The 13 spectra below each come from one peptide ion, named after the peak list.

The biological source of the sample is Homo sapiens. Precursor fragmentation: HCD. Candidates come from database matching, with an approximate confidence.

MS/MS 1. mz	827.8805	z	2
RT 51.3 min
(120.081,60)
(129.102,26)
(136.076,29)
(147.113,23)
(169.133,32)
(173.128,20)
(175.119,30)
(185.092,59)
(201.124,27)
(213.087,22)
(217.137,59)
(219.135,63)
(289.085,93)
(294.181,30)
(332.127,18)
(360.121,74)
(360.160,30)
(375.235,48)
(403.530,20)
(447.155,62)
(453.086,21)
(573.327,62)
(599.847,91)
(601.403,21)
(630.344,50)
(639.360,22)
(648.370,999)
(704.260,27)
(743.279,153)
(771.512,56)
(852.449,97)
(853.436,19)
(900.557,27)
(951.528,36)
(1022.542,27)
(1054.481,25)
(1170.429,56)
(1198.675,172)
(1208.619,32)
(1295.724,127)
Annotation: 120.081 is F immonium, 129.102 is y1-H2O, 147.113 is y1, 289.085 is b2, 294.181 is y2, 332.127 is a3, 360.121 is b3, 447.155 is b4, 704.260 is b7, 852.449 is y7, 1022.542 is y9, 1208.619 is y11
Candidates, best first:
1) (ac)-MDASGEAVSETLQFK, 0.90
Probably co-isolated: LMDPPSNEAVLLSIR, 2+, precursor 827.95. Ions: 175.119 is y1, 360.160 is b3, 375.235 is y3, 601.403 is y5, 771.512 is y7, 900.557 is y8, 1198.675 is y11

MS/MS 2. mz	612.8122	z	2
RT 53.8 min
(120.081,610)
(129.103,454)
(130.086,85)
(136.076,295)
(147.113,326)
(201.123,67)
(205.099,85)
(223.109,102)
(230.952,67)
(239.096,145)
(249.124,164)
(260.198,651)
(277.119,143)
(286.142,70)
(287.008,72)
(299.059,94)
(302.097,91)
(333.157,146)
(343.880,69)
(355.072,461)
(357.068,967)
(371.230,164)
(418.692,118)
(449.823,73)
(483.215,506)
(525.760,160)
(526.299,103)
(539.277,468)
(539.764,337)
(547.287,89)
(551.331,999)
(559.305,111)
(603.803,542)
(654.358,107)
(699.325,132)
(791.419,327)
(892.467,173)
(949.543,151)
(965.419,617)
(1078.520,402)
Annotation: 120.081 is F immonium, 129.103 is y1-H2O, 130.086 is y1-NH3, 147.113 is y1, 205.099 is b2, 260.198 is y2, 333.157 is b3, 371.230 is y3-H2O, 418.692 is b7(2+), 483.215 is b8(2+), 526.299 is y4, 539.277 is y9(2+), 539.764 is b9(2+), 603.803 is precursor-H2O(2+), 654.358 is y5, 699.325 is b6, 791.419 is y6, 892.467 is y7, 965.419 is b8, 1078.520 is b9
Candidates, best first:
1) FGQTHQHELK, 0.99

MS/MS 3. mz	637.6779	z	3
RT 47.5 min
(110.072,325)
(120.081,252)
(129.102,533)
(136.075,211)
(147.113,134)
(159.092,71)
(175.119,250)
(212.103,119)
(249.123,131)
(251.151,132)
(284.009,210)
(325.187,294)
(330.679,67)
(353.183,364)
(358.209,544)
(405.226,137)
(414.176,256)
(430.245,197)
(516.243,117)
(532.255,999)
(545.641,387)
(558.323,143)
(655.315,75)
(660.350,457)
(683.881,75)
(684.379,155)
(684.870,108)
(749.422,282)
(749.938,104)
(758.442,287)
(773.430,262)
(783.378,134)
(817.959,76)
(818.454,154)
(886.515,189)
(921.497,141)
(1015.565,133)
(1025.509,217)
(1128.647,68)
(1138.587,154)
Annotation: 110.072 is H immonium, 120.081 is F immonium, 175.119 is y1, 249.123 is a2, 251.151 is int. HL, 330.679 is y5(2+), 414.176 is b3, 532.255 is y4, 545.641 is y13(3+), 655.315 is b5, 660.350 is y5, 683.881 is y11-H2O(2+), 684.379 is y11-NH3(2+), 749.422 is y12(2+), 773.430 is y6, 783.378 is b6, 817.959 is y13(2+), 886.515 is y7, 1015.565 is y8, 1025.509 is b8, 1128.647 is y9, 1138.587 is b9
Candidates, best first:
1) FEHLQQLELIKPMER, 0.99

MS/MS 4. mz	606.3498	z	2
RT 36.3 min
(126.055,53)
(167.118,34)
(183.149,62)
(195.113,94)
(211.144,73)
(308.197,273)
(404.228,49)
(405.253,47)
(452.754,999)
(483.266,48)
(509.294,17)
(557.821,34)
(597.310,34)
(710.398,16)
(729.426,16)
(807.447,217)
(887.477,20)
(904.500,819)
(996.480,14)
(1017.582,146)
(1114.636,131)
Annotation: 167.118 is a2, 183.149 is int. PL-CO, 195.113 is b2, 211.144 is int. PL, 308.197 is b3, 404.228 is y8(2+), 405.253 is b4, 452.754 is y9(2+), 483.266 is y5, 509.294 is y10(2+), 557.821 is y11(2+), 597.310 is y6, 710.398 is y7, 729.426 is b7, 807.447 is y8, 887.477 is y9-NH3, 904.500 is y9, 1017.582 is y10, 1114.636 is y11
Candidates, best first:
1) PPLPPINPGGPR, 0.99

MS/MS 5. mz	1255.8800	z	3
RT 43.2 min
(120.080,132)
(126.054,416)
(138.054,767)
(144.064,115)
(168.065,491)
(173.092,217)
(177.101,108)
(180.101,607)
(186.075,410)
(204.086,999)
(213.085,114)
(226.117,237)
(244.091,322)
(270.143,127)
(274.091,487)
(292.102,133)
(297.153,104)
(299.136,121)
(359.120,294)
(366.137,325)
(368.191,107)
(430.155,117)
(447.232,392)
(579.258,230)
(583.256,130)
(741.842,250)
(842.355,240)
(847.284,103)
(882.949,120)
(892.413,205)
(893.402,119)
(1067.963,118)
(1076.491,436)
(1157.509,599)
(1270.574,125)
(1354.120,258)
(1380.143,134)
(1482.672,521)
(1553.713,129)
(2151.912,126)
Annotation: 120.080 is F immonium, 244.091 is b2, 297.153 is int. PQA, 359.120 is b3, 368.191 is int. PQAA, 430.155 is b4, 579.258 is y11(2+), 741.842 is y14(2+), 842.355 is y8, 847.284 is b8, 1067.963 is y21-NH3(2+), 1076.491 is y21(2+), 1157.509 is y11, 1270.574 is y12, 1482.672 is y14, 1553.713 is y15
Candidates, best first:
1) DQDAGAC(cam)EVNPLAC(cam)LPQAAAC(cam)APDLPAFSHGGFSHN, 0.90

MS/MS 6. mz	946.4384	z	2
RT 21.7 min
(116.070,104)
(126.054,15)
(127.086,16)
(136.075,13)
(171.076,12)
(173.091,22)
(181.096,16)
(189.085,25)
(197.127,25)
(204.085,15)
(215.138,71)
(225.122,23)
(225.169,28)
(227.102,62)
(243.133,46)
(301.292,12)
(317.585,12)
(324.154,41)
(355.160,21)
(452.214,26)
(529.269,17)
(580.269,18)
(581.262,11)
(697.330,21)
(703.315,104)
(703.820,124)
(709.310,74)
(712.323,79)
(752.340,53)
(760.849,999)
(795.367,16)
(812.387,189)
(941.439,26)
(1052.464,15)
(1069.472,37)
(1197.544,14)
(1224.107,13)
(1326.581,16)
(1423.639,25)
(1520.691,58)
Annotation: 116.070 is y1, 215.138 is a2, 225.122 is b2-H2O, 227.102 is y2-H2O, 243.133 is b2, 324.154 is int. EPP, 355.160 is y3-H2O, 452.214 is int. PPEQ, 529.269 is y4, 580.269 is int. PPEQQ, 697.330 is y6-H2O, 703.315 is y12-H2O(2+), 703.820 is y12-H2O(2+) 13C, 709.310 is int. PPEQQE, 712.323 is y12(2+), 752.340 is y13-NH3(2+), 760.849 is y13(2+), 795.367 is y7-NH3, 812.387 is y7, 941.439 is y8, 1052.464 is y9-NH3, 1197.544 is y10, 1326.581 is y11, 1423.639 is y12, 1520.691 is y13
Candidates, best first:
1) ELEPPEQQEPGERQEP, 0.99

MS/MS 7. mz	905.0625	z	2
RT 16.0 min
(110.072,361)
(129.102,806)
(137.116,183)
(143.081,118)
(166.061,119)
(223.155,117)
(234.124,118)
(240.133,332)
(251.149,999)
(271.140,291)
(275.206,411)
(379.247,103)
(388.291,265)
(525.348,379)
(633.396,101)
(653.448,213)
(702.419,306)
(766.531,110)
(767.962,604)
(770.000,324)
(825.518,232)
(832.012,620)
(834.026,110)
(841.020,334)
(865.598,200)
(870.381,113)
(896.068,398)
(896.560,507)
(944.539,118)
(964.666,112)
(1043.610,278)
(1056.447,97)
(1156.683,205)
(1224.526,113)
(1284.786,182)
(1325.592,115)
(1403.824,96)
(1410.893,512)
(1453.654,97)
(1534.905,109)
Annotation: 110.072 is H immonium, 129.102 is y1-H2O, 143.081 is b2, 223.155 is int. HL-CO, 251.149 is int. HL, 271.140 is b3, 275.206 is y2, 379.247 is int. LKH, 388.291 is y3, 525.348 is y4, 653.448 is y5, 702.419 is b13-H2O(2+), 766.531 is y6, 767.962 is b14(2+), 770.000 is y13(2+), 825.518 is y14-NH3(2+), 832.012 is b15(2+), 834.026 is y14(2+), 865.598 is y7, 896.068 is precursor-H2O(2+), 896.560 is precursor-NH3(2+), 944.539 is b9, 964.666 is y8, 1043.610 is b10, 1156.683 is b11, 1284.786 is b12, 1403.824 is b13-H2O, 1410.893 is y12, 1534.905 is b14
Candidates, best first:
1) AAQKGFNKVVLKHLKK, 0.99

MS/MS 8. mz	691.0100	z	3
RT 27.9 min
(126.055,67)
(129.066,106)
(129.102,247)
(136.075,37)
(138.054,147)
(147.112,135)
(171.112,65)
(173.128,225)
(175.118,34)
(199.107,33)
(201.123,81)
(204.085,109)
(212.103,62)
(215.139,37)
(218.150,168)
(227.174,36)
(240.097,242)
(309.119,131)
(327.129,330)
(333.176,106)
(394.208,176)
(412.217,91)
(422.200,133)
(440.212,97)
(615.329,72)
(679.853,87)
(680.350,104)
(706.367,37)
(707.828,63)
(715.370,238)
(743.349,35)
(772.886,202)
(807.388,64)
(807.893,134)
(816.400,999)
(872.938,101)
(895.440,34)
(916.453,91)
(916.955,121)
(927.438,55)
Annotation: 129.102 is y1-H2O, 147.112 is y1, 201.123 is y2-NH3, 212.103 is a2, 218.150 is y2, 240.097 is b2, 309.119 is b3-H2O, 327.129 is b3, 333.176 is y3, 412.217 is a4, 422.200 is b4-H2O, 440.212 is b4, 615.329 is y11(2+), 679.853 is y12(2+), 680.350 is y12(2+) 13C, 706.367 is y13-H2O(2+), 715.370 is y13(2+), 772.886 is y14(2+), 807.388 is y15-H2O(2+), 807.893 is y15-NH3(2+), 816.400 is y15(2+), 872.938 is y16(2+), 916.453 is y17(2+), 916.955 is y17(2+) 13C, 927.438 is b17(2+)
Candidates, best first:
1) (pyro)-QQSISDAEQRGENALKDAK, 0.90

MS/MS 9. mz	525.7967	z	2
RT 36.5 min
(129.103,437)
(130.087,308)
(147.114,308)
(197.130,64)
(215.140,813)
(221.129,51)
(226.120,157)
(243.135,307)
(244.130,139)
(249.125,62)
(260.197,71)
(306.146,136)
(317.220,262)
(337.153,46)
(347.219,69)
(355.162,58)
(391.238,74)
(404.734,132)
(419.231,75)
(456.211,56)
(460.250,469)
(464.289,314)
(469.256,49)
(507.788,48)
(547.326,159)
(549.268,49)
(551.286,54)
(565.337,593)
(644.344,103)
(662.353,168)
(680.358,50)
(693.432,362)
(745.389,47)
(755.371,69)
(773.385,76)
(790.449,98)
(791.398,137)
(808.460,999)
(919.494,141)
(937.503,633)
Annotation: 129.103 is y1-H2O, 130.087 is y1-NH3, 147.114 is y1, 215.140 is a2, 221.129 is int. TF-CO, 243.135 is b2, 244.130 is int. DK, 249.125 is int. TF, 260.197 is y2, 306.146 is int. TFG, 317.220 is y3, 347.219 is y6(2+), 404.734 is y7(2+), 419.231 is int. TFGL, 460.250 is y8-H2O(2+), 464.289 is y4, 469.256 is y8(2+), 547.326 is y5-H2O, 565.337 is y5, 693.432 is y6, 773.385 is b7-H2O, 790.449 is y7-H2O, 791.398 is b7, 808.460 is y7, 919.494 is y8-H2O, 937.503 is y8
Candidates, best first:
1) IEDKTFGLK, 0.99

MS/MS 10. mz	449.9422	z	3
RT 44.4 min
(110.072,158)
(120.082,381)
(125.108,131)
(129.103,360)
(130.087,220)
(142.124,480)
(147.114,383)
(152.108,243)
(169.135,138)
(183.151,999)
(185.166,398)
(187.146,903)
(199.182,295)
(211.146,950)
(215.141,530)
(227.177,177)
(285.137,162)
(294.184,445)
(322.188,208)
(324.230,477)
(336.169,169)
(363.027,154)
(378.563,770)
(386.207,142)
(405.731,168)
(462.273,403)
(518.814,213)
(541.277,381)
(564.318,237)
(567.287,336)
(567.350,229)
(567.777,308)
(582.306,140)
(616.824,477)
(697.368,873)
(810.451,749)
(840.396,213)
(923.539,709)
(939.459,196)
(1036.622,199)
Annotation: 110.072 is H immonium, 129.103 is y1-H2O, 130.087 is y1-NH3, 147.114 is y1, 183.151 is int. PL-CO, 187.146 is a2, 199.182 is int. LL-CO, 211.146 is int. PL, 215.141 is b2, 227.177 is int. LL, 294.184 is b3-H2O, 324.230 is int. PLL, 378.563 is y10(3+), 386.207 is y3-H2O, 405.731 is y7(2+), 462.273 is y8(2+), 518.814 is y9(2+), 541.277 is y4, 697.368 is y6, 810.451 is y7, 923.539 is y8, 1036.622 is y9
Candidates, best first:
1) LTPLLLGVHEQK, 0.99

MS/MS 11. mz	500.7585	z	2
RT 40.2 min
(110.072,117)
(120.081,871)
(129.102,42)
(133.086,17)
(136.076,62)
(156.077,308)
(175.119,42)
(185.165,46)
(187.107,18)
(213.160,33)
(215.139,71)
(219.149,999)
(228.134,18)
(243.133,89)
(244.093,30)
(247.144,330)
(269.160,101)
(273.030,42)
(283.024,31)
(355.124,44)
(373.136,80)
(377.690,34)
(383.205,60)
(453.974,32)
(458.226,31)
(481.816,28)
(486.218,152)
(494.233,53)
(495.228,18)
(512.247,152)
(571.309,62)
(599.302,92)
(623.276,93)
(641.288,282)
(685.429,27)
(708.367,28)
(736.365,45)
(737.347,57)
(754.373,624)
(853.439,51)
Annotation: 110.072 is H immonium, 120.081 is F immonium, 156.077 is y1, 185.165 is int. VI-CO, 213.160 is int. VI, 215.139 is int. IE-CO, 219.149 is a2, 228.134 is int. NL, 243.133 is int. IE, 244.093 is int. EN, 247.144 is b2, 269.160 is y2, 355.124 is int. EEN-H2O, 373.136 is int. EEN, 377.690 is y6(2+), 383.205 is y3, 486.218 is int. IEEN, 494.233 is y4-H2O, 512.247 is y4, 623.276 is y5-H2O, 641.288 is y5, 736.365 is y6-H2O, 737.347 is y6-NH3, 754.373 is y6, 853.439 is y7
Candidates, best first:
1) FVIEENLH, 0.99

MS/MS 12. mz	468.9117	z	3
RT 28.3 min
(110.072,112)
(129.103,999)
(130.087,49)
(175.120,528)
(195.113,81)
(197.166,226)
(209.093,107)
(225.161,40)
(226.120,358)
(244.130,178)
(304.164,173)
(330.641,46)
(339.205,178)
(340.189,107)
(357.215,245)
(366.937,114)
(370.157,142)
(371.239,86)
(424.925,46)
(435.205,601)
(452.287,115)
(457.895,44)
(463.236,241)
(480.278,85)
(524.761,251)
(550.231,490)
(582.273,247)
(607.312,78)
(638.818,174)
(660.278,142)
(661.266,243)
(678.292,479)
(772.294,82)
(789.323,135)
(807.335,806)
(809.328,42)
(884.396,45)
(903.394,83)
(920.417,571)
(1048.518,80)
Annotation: 175.120 is y1, 225.161 is b2-NH3, 244.130 is int. DK, 304.164 is y2, 330.641 is y5-H2O(2+), 339.205 is b3-H2O, 340.189 is b3-NH3, 357.215 is b3, 435.205 is y3, 463.236 is precursor-NH3(3+), 524.761 is y8(2+), 550.231 is y4, 582.273 is y9(2+), 638.818 is y10(2+), 660.278 is y5-H2O, 661.266 is y5-NH3, 678.292 is y5, 789.323 is y6-H2O, 807.335 is y6, 903.394 is y7-NH3, 920.417 is y7, 1048.518 is y8
Candidates, best first:
1) KIDKLEQDMER, 0.99

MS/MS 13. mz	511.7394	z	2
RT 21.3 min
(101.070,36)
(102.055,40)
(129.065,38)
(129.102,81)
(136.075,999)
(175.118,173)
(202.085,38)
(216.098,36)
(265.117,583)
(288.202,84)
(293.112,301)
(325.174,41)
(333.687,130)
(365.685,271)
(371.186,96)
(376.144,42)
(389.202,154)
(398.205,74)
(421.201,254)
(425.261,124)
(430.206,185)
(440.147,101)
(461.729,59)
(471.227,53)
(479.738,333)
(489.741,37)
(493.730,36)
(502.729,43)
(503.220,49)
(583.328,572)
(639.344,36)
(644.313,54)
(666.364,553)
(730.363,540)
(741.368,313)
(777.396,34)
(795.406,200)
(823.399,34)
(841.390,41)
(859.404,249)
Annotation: 102.055 is E immonium, 136.075 is Y immonium, 175.118 is y1, 265.117 is a2, 288.202 is y2, 293.112 is b2, 333.687 is y6-CH4SO(2+), 365.685 is y6(2+), 398.205 is y7-CH4SO(2+), 421.201 is y7-H2O(2+), 425.261 is y3, 430.206 is y7(2+), 440.147 is b3, 479.738 is precursor-CH4SO(2+), 502.729 is precursor-H2O(2+), 503.220 is precursor-NH3(2+), 583.328 is y5, 666.364 is y6-CH4SO, 730.363 is y6, 795.406 is y7-CH4SO, 841.390 is y7-H2O, 859.404 is y7
Candidates, best first:
1) YEM(ox)ASHLR, 0.99